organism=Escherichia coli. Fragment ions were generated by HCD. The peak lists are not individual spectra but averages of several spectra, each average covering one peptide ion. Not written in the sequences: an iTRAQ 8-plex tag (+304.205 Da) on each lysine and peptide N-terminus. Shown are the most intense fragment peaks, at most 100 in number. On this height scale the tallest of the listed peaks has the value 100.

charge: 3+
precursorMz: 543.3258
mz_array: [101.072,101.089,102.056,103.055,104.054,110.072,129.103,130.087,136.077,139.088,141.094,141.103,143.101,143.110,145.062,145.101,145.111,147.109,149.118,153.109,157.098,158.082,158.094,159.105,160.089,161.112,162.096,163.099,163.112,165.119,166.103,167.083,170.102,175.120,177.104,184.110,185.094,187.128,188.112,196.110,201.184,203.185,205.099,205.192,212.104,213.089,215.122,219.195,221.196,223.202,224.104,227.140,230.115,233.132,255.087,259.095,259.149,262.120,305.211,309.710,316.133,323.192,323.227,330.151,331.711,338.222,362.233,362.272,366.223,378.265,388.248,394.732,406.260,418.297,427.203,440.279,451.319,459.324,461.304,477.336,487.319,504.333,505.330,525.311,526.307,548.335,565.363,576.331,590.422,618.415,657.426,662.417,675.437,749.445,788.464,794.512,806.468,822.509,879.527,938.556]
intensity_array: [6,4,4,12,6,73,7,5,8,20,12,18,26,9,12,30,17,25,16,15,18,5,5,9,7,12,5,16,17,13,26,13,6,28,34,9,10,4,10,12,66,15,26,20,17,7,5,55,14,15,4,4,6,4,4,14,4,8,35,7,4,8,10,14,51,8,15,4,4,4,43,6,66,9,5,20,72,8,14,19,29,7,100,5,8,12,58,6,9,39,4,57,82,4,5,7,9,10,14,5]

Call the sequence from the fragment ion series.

Taking the precursor at m/z 543.3258 with its charge of 3+, we get a neutral mass of 1626.956 Da.

y ions: C-terminus first, starting mass water plus a proton (19.018):
y1 451.319: +432.301 = K(+304.21)
y2 565.363: +114.044 = N
y3 662.417: +97.054 = P
y4 749.445: +87.028 = S
y5 806.468: +57.023 = G
MH+ minus the last y ion: 821.49 = a stretch that the mass alone does not identify

b series from the N-terminal end, starting value H+ (1.007):
b1 406.260: +405.253 = T with the terminal +304.21
b2 505.330: +99.070 = V
b3 618.415: +113.085 = L/I
b4 675.437: +57.022 = G
b5 822.509: +147.072 = F
b6 879.527: +57.018 = G

We match the spectrum to TVIGFGSPNK, calculated mass 1626.955 Da. Caveat: nothing in these steps tells L from I.

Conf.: firm, 99%
Fragment annotation: 451.319: y1; 565.363: y2; 662.417: y3; 331.711: y3 2+; 749.445: y4; 806.468: y5; 406.260: b1; 505.330: b2; 618.415: b3; 675.437: b4; 822.509: b5; 879.527: b6; 548.335: y2-NH3; 366.223: y4-H2O 2+; 788.464: y5-H2O; 394.732: y5-H2O 2+; 487.319: b2-H2O; 657.426: b4-H2O; 378.265: a1; 477.336: a2; 590.422: a3; 794.512: a5; 262.120: internal GFG; 305.211: whole tag